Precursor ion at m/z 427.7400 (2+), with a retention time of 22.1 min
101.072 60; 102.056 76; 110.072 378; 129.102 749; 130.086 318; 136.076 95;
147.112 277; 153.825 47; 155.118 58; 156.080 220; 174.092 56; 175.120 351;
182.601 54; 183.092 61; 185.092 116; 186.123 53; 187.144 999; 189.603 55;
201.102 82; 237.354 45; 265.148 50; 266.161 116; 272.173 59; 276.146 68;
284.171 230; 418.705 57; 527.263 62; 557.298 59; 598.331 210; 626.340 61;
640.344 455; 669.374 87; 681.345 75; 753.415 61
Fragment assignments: y1 (147.112), y2 (284.171), y5 (640.344), y6 (753.415), y1-H2O (129.102), y1-NH3 (130.086), y2-H2O (266.161), a2 (187.144), Q immonium (101.072), H immonium (110.072)
Leading candidate: TIDQIHK (prob. 0.70); TLIDQHK (prob. 0.10)

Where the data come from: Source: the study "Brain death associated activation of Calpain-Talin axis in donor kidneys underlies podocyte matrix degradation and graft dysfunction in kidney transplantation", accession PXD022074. Species: Homo sapiens. The sample: run type: fraction series; material: kidney cortex biopsy, pooled; fraction: gel slice 06. Digestion of the proteins employed trypsin. The peptides were measured on Q Exactive HF.